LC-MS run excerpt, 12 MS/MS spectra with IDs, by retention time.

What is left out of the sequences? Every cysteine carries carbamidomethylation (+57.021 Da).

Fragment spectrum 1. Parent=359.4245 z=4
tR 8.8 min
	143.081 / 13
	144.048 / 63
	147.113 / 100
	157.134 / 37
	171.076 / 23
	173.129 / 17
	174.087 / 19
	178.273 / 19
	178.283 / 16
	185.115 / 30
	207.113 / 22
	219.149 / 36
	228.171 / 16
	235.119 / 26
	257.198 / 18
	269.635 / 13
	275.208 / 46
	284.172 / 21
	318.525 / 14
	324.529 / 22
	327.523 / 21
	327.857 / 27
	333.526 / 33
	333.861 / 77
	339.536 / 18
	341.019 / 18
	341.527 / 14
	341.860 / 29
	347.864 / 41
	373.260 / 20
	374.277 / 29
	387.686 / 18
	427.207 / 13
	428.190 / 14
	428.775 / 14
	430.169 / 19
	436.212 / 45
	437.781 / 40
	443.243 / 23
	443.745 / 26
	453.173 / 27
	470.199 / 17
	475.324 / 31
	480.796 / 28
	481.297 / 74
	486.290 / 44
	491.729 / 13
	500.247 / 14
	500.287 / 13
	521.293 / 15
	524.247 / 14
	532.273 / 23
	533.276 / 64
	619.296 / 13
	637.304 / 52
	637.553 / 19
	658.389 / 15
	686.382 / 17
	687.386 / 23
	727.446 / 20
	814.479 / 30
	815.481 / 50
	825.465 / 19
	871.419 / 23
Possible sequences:
- VFSTEPHHSEHK - firm, 99%
Precursor mass error: +0.1 ppm
Matched intensity: 21%
Bond coverage: 7 of 11
Organism: Homo sapiens
Observed mass: 1433.669 Da
Residues the ladder does not order: V1-E5
Peak identities:
m/z 147.113: y1
m/z 207.113: y3++
m/z 219.149: a2
m/z 284.172: y2
m/z 387.686: y6++
m/z 427.207: y7-H2O++
m/z 436.212: y7++
m/z 491.729: y8-H2O++
m/z 500.247: y4
m/z 619.296: y5-H2O
m/z 637.304: y5
m/z 871.419: y7

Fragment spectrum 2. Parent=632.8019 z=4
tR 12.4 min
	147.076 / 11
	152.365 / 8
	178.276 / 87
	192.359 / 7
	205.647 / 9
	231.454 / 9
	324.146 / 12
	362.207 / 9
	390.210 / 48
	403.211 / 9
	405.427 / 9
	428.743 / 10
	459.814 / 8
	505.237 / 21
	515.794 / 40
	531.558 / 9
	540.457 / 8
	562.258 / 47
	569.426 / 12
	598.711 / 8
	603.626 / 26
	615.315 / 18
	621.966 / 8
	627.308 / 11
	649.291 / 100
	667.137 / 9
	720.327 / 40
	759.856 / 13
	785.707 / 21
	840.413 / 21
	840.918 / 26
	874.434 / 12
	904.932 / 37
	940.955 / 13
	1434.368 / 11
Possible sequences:
- SSGGLRTSQHPRETGQEASGDQRS - good, 90%
Precursor mass error: +1.0 ppm
Matched intensity: 54%
Bond coverage: 7 of 23
Organism: Homo sapiens
Observed mass: 2527.178 Da
Residues the ladder does not order: S1-Q9, H10-Q16, Q22-S24
Peak identities:
m/z 147.076: a2
m/z 390.210: y3
m/z 505.237: y4
m/z 562.258: y5
m/z 603.626: b17+++
m/z 627.308: b18+++
m/z 649.291: y6
m/z 720.327: y7
m/z 840.413: b16++
m/z 840.918: b16++ iso1
m/z 874.434: b9
m/z 904.932: b17++

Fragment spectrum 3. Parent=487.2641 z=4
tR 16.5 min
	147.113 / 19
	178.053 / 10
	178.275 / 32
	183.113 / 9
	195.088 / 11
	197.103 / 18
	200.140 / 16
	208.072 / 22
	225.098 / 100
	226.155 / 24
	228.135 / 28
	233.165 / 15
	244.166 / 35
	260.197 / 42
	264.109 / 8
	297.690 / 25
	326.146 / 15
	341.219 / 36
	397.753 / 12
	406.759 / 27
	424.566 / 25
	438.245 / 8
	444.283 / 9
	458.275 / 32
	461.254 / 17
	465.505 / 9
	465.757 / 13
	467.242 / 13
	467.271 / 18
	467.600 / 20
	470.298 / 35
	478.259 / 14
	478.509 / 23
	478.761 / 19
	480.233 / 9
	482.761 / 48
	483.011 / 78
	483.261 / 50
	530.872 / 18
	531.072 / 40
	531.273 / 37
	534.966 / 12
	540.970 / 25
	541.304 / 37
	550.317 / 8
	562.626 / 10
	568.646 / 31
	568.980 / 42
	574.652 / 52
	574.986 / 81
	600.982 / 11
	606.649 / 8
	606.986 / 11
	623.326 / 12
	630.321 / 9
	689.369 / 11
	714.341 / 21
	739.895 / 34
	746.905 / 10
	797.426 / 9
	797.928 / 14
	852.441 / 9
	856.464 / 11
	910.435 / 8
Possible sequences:
- SHTHRLDASENRLGKPK - good, 90%
Precursor mass error: +1.6 ppm
Matched intensity: 42%
Bond coverage: 7 of 16
Organism: Homo sapiens
Observed mass: 1945.027 Da
Residues the ladder does not order: H4-D7, A8-E10, N11-K15
Peak identities:
m/z 147.113: y1
m/z 197.103: a2
m/z 225.098: b2
m/z 226.155: y2-H2O
m/z 244.166: y2
m/z 326.146: b3
m/z 406.759: y7++
m/z 465.505: y16++++
m/z 465.757: y16++++ iso1
m/z 482.761: parent-H2O++++
m/z 483.011: parent-NH3++++
m/z 483.261: parent-NH3++++ iso1
m/z 540.970: y14+++
m/z 541.304: y10-H2O++
m/z 550.317: y10++
m/z 574.652: y15+++
m/z 574.986: y15+++ iso1

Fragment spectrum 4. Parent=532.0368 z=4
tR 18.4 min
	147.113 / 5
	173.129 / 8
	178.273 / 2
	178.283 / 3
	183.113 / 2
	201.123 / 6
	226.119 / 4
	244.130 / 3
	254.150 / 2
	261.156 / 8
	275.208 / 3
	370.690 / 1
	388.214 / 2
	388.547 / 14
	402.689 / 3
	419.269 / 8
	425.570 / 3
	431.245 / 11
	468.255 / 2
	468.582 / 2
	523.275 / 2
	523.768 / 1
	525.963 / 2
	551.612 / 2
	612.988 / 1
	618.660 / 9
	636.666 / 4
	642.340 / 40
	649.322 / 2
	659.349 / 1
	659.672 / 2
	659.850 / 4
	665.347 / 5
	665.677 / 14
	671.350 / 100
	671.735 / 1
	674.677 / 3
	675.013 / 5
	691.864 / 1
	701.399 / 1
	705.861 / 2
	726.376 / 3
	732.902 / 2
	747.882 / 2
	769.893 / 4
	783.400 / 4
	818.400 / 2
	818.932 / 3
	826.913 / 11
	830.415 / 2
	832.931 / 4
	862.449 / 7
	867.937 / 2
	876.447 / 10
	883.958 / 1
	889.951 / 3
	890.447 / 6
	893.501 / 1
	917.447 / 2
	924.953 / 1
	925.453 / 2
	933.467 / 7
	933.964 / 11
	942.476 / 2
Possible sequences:
- ISASTSHNRRVSNIQNVNK - good, 90%
Precursor mass error: +1.5 ppm
Matched intensity: 48%
Bond coverage: 6 of 18
Organism: Homo sapiens
Observed mass: 2124.118 Da
Residues the ladder does not order: S4-N13, I14-V17
Peak identities:
m/z 147.113: y1
m/z 173.129: a2
m/z 183.113: b2-H2O
m/z 201.123: b2
m/z 244.130: y2-NH3
m/z 254.150: b3-H2O
m/z 261.156: y2
m/z 618.660: y16+++
m/z 642.340: y17+++
m/z 671.350: y18+++
m/z 705.861: b13++

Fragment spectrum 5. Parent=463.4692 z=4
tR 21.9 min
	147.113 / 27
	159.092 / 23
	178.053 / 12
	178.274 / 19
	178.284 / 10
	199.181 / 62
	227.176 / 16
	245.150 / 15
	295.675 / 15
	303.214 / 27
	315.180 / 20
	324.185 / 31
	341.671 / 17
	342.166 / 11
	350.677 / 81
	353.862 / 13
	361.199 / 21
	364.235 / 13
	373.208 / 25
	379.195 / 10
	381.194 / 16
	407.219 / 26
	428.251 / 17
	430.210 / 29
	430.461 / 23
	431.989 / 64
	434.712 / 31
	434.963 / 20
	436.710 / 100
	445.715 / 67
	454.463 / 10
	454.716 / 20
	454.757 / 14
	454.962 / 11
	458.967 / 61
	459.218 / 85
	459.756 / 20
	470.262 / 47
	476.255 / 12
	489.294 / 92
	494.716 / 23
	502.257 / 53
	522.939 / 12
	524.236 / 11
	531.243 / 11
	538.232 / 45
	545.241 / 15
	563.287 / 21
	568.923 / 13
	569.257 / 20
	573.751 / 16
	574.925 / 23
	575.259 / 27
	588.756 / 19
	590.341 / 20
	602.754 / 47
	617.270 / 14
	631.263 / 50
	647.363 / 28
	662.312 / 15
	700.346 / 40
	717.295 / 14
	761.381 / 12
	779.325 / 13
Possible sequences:
- DSRWGDRDSEGTWRK - firm, 99%
Precursor mass error: +1.1 ppm
Matched intensity: 39%
Bond coverage: 9 of 14
Observed mass: 1849.848 Da
Residues the ladder does not order: S2-D6, R7-D8
Peak identities:
m/z 147.113: y1
m/z 159.092: Imm-W
m/z 245.150: y3++
m/z 295.675: y4++
m/z 303.214: y2
m/z 315.180: y5-H2O++
m/z 324.185: y5++
m/z 434.712: y14++++
m/z 434.963: y14++++ iso1
m/z 458.967: parent-H2O++++
m/z 459.218: parent-NH3++++
m/z 489.294: y3
m/z 494.716: b8++
m/z 538.232: b9++
m/z 568.923: b14+++
m/z 569.257: b14+++ iso1
m/z 590.341: y4
m/z 602.754: b10++
m/z 631.263: b11++
m/z 647.363: y5
m/z 717.295: b6

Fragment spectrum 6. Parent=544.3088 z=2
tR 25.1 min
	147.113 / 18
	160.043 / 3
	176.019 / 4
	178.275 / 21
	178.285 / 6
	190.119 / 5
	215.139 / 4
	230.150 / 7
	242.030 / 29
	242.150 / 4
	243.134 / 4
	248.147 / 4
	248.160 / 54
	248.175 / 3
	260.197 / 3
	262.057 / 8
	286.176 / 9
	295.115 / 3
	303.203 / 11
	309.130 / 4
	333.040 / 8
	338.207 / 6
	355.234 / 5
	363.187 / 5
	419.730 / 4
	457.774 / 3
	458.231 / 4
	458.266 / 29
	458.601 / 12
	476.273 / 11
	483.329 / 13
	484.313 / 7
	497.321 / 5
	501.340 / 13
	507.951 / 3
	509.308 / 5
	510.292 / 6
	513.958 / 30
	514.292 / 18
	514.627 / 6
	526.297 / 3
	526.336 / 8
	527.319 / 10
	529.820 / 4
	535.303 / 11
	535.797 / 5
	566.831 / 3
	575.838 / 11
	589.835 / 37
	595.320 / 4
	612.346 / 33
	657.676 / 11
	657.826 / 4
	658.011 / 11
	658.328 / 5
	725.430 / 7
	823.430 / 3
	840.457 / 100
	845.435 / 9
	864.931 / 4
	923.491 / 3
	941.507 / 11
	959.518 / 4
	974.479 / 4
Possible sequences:
- RQIVDLDTK - firm, 99%
Precursor mass error: -0.3 ppm
Matched intensity: 40%
Bond coverage: 5 of 8
Observed mass: 1086.603 Da
Residues the ladder does not order: R1-V4
Peak identities:
m/z 147.113: y1
m/z 230.150: y2-H2O
m/z 242.150: int QI
m/z 248.160: y2
m/z 363.187: y3
m/z 476.273: y4
m/z 497.321: b4
m/z 535.303: parent-H2O++
m/z 535.797: parent-NH3++
m/z 595.320: b5-NH3
m/z 612.346: b5
m/z 725.430: b6
m/z 823.430: b7-NH3
m/z 840.457: b7
m/z 923.491: b8-H2O
m/z 941.507: b8

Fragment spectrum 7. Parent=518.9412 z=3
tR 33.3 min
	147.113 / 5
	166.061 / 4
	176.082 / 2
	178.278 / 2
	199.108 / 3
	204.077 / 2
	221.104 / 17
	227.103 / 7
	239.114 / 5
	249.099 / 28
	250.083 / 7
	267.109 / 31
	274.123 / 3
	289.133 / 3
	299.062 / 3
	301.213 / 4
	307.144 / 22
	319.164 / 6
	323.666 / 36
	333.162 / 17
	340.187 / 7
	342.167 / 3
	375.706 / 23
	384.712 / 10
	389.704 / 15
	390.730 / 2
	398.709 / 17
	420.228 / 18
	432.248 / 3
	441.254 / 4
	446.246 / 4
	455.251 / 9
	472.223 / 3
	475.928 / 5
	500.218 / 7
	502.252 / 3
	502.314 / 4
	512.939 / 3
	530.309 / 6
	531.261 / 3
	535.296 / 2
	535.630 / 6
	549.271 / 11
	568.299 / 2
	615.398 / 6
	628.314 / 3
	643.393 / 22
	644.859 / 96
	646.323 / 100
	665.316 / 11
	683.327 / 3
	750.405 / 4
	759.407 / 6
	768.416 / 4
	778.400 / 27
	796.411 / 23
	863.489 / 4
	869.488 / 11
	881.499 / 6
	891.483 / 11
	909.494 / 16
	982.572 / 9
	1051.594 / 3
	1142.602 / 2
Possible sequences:
- EHPRYLIPELCK - firm, 99%
Precursor mass error: -0.4 ppm
Matched intensity: 81%
Bond coverage: 9 of 11
Organism: Homo sapiens
Observed mass: 1553.802 Da
Residues the ladder does not order: P3-Y5
Peak identities:
m/z 147.113: y1
m/z 199.108: int PE-CO
m/z 227.103: int PE
m/z 239.114: a2
m/z 249.099: b2-H2O
m/z 267.109: b2
m/z 274.123: int LC
m/z 289.133: y2-H2O
m/z 307.144: y2
m/z 323.666: y5++
m/z 333.162: b5-H2O++
m/z 340.187: int IPE
m/z 342.167: b5++
m/z 389.704: b6-H2O++
m/z 398.709: b6++
m/z 420.228: y3
m/z 446.246: b7-H2O++
m/z 455.251: b7++
m/z 475.928: y11+++
m/z 500.218: int PELC
m/z 502.252: b4-H2O
m/z 512.939: parent-H2O+++
m/z 530.309: int PRYL
m/z 531.261: y4-H2O
m/z 549.271: y4
m/z 568.299: b9++
m/z 628.314: y5-H2O
m/z 643.393: int PRYLI
m/z 644.859: y10++
m/z 646.323: y5
m/z 665.316: b5-H2O
m/z 683.327: b5
m/z 759.407: y6
m/z 768.416: a6
m/z 778.400: b6-H2O
m/z 796.411: b6
m/z 881.499: a7
m/z 891.483: b7-H2O
m/z 909.494: b7

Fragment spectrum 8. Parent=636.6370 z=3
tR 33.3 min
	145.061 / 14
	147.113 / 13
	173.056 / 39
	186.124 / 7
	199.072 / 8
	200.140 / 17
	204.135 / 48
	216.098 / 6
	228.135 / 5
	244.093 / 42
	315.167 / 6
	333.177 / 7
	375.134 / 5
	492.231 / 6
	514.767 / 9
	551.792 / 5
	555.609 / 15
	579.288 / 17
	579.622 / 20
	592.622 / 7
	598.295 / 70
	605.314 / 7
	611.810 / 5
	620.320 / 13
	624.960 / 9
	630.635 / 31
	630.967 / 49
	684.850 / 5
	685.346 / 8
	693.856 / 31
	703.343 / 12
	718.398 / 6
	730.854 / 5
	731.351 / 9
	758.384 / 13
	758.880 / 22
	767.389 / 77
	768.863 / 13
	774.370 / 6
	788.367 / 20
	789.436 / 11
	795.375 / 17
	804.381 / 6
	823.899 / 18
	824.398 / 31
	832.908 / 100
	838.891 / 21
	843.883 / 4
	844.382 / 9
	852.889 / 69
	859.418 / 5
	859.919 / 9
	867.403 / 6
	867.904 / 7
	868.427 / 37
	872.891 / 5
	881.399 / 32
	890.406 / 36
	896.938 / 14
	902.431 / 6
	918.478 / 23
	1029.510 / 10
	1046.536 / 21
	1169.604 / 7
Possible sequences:
- DGAMFFHWRRAAEEGK - firm, 99%
Precursor mass error: -0.3 ppm
Matched intensity: 76%
Bond coverage: 10 of 15
Observed mass: 1906.889 Da
Residues the ladder does not order: W8-E13
Peak identities:
m/z 145.061: a2
m/z 147.113: y1
m/z 173.056: b2
m/z 186.124: y2-H2O
m/z 204.135: y2
m/z 216.098: a3
m/z 244.093: b3
m/z 315.167: y3-H2O
m/z 333.177: y3
m/z 375.134: b4
m/z 551.792: y9++
m/z 555.609: y13+++
m/z 579.288: y14+++
m/z 579.622: y14+++ iso1
m/z 598.295: y15+++
m/z 611.810: y10-NH3++
m/z 620.320: y10++
m/z 630.635: parent-H2O+++
m/z 630.967: parent-NH3+++
m/z 684.850: y11-H2O++
m/z 685.346: y11-NH3++
m/z 693.856: y11++
m/z 758.384: y12-H2O++
m/z 758.880: y12-NH3++
m/z 767.389: y12++
m/z 788.367: b13++
m/z 823.899: y13-H2O++
m/z 824.398: y13-NH3++
m/z 832.908: y13++
m/z 843.883: b14-H2O++
m/z 844.382: b14-NH3++
m/z 852.889: b14++
m/z 859.418: y14-H2O++
m/z 859.919: y14-NH3++
m/z 868.427: y14++
m/z 872.891: b15-NH3++
m/z 881.399: b15++
m/z 896.938: y15++
Likely interfering peptide: NLQEALIDTEK/2 at m/z 637.34, with b2 228.135, y4 492.231, y5 605.314, y6 718.398, y7 789.436, y8 918.478, y9 1046.536

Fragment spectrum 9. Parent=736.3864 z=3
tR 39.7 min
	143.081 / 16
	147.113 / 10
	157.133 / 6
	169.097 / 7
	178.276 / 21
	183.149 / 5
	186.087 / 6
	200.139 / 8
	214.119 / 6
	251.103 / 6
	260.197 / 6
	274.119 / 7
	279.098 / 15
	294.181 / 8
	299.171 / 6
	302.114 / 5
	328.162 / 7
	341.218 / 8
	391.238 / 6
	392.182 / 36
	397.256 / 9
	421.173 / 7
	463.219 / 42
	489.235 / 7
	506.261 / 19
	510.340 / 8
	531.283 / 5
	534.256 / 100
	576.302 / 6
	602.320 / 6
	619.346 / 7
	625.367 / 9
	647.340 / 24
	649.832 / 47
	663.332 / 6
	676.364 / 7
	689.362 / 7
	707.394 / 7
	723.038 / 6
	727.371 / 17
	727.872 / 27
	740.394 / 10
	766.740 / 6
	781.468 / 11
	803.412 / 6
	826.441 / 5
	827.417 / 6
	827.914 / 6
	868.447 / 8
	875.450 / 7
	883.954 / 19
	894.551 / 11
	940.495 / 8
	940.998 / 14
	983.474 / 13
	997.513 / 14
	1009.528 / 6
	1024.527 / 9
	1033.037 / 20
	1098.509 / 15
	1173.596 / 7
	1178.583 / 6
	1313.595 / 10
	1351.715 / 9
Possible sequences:
- AAANILRALSQDDQDDIHLK - firm, 99%
Precursor mass error: +1.4 ppm
Matched intensity: 34%
Bond coverage: 16 of 19
Organism: Homo sapiens
Observed mass: 2206.137 Da
Residues the ladder does not order: R7-A8, S10-Q11
Peak identities:
m/z 143.081: b2
m/z 147.113: y1
m/z 214.119: b3
m/z 260.197: y2
m/z 299.171: int ANI
m/z 328.162: b4
m/z 341.218: int NIL
m/z 391.238: b8++
m/z 397.256: y3
m/z 510.340: y4
m/z 625.367: y5
m/z 740.394: y6
m/z 781.468: b8
m/z 827.417: y14++
m/z 827.914: y14++ iso1
m/z 868.447: y7
m/z 875.450: y15-NH3++
m/z 883.954: y15++
m/z 894.551: b9
m/z 940.495: y16++
m/z 940.998: y16++ iso1
m/z 983.474: y8
m/z 997.513: y17++
m/z 1024.527: y18-NH3++
m/z 1033.037: y18++
m/z 1098.509: y9
m/z 1313.595: y11

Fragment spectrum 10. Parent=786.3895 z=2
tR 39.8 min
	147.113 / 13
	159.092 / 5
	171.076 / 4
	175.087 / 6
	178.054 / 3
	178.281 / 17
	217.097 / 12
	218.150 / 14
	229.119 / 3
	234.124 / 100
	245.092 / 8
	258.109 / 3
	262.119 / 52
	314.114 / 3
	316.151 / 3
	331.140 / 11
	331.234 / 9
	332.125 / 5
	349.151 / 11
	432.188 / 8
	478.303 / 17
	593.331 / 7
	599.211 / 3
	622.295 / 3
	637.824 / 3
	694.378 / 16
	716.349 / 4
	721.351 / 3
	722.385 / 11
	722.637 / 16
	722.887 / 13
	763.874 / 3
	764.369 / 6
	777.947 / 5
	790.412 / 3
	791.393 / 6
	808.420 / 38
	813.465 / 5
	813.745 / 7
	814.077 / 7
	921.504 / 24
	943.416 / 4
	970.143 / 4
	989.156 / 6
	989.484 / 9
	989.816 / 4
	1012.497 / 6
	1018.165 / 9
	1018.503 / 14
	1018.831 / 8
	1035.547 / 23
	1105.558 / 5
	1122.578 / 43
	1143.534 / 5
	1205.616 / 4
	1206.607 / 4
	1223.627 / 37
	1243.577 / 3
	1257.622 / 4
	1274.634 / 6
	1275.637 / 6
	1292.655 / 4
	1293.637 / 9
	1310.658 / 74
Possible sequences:
- NFSTSNLNTDFLAK - firm, 99%
Precursor mass error: +1.1 ppm
Matched intensity: 70%
Bond coverage: 12 of 13
Organism: Homo sapiens
Observed mass: 1570.764 Da
Residues the ladder does not order: N1-F2
Peak identities:
m/z 147.113: y1
m/z 218.150: y2
m/z 234.124: a2
m/z 245.092: b2-NH3
m/z 262.119: b2
m/z 331.140: b3-H2O
m/z 331.234: y3
m/z 332.125: b3-NH3
m/z 349.151: b3
m/z 432.188: b4-H2O
m/z 478.303: y4
m/z 593.331: y5
m/z 694.378: y6
m/z 790.412: y7-H2O
m/z 791.393: y7-NH3
m/z 808.420: y7
m/z 921.504: y8
m/z 1035.547: y9
m/z 1105.558: y10-NH3
m/z 1122.578: y10
m/z 1205.616: y11-H2O
m/z 1206.607: y11-NH3
m/z 1223.627: y11
m/z 1292.655: y12-H2O
m/z 1293.637: y12-NH3
m/z 1310.658: y12

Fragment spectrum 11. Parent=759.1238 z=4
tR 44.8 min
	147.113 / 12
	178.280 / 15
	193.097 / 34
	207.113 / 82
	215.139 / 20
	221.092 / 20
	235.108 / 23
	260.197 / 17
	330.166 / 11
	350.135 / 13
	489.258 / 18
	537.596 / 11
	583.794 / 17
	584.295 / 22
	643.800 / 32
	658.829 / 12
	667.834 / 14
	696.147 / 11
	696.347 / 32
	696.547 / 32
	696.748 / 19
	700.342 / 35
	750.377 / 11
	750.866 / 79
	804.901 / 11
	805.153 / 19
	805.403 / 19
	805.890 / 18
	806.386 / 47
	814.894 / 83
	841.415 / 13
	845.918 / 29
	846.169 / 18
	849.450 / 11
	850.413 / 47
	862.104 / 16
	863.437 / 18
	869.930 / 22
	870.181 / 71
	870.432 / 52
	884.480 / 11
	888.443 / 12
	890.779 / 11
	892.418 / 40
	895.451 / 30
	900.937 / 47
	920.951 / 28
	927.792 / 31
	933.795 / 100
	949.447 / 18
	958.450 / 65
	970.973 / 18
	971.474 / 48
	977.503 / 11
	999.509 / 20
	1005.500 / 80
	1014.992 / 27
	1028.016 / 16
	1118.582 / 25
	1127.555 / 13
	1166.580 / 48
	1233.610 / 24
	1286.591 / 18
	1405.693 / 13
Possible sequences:
- AYDTVREGILDTAQTICDVASRGHEQK - firm, 99%
Precursor mass error: +1.3 ppm
Matched intensity: 56%
Bond coverage: 12 of 26
Organism: Homo sapiens
Observed mass: 3032.466 Da
Residues the ladder does not order: A1-Y2, T4-G8, C17-Q26
Peak identities:
m/z 147.113: y1
m/z 207.113: a2
m/z 215.139: int TI
m/z 235.108: b2
m/z 330.166: int LDT
m/z 350.135: b3
m/z 643.800: y11++
m/z 658.829: b12-H2O++
m/z 667.834: b12++
m/z 700.342: y12++
m/z 750.866: y13++
m/z 805.890: y14-H2O++
m/z 806.386: y14-NH3++
m/z 814.894: y14++
m/z 850.413: y15++
m/z 892.418: b8
m/z 895.451: y24+++
m/z 900.937: y16++
m/z 933.795: y25+++
m/z 949.447: y17-H2O++
m/z 958.450: y17++
m/z 977.503: a9
m/z 1005.500: b9
m/z 1014.992: y18++
m/z 1118.582: b10
m/z 1233.610: b11
m/z 1286.591: y11
m/z 1405.693: b13

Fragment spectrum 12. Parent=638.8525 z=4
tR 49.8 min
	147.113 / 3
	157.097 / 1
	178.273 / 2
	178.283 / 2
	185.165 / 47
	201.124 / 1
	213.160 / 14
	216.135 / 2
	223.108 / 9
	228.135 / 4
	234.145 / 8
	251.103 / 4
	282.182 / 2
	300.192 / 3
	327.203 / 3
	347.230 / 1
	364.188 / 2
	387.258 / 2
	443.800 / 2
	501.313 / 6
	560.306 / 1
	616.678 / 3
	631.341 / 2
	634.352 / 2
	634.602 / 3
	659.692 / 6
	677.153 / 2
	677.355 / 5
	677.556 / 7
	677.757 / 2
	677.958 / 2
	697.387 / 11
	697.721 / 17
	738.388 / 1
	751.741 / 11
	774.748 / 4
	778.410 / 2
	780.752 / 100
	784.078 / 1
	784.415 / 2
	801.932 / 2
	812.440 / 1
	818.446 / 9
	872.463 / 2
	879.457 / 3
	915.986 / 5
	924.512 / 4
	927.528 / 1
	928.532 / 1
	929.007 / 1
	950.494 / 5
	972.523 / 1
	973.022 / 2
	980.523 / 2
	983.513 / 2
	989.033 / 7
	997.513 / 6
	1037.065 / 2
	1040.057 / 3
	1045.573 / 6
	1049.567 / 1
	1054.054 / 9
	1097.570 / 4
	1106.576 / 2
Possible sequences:
- VISYLEGEAVRLSRQLPMYLSK - good, 90%
Precursor mass error: -0.9 ppm
Matched intensity: 73%
Bond coverage: 10 of 21
Organism: Homo sapiens
Observed mass: 2551.381 Da
Residues the ladder does not order: G7-L16, P17-Y19
Peak identities:
m/z 147.113: y1
m/z 185.165: a2
m/z 201.124: int IS
m/z 213.160: b2
m/z 216.135: y2-H2O
m/z 223.108: int SY-CO
m/z 234.145: y2
m/z 251.103: int SY
m/z 282.182: b3-H2O
m/z 300.192: b3
m/z 347.230: y3
m/z 364.188: int ISY
m/z 616.678: y16+++
m/z 634.352: parent-H2O++++
m/z 634.602: parent-NH3++++
m/z 659.692: y17+++
m/z 697.387: y18+++
m/z 697.721: y18+++ iso1
m/z 738.388: y6
m/z 751.741: y19+++
m/z 780.752: y20+++
m/z 818.446: y21+++
m/z 924.512: y16++
m/z 980.523: y17-NH3++
m/z 989.033: y17++
m/z 1037.065: y18-NH3++
m/z 1045.573: y18++

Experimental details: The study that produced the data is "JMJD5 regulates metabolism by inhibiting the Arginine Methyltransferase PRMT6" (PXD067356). Species listed for the study: Homo sapiens and Mus musculus. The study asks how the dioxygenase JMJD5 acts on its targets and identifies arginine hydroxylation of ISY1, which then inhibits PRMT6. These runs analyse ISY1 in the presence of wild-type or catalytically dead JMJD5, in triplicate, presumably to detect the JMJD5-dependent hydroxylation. Peptides were produced with trypsin as the protease. The fragmentation method was HCD, and the measurements were made on Orbitrap Fusion Lumos.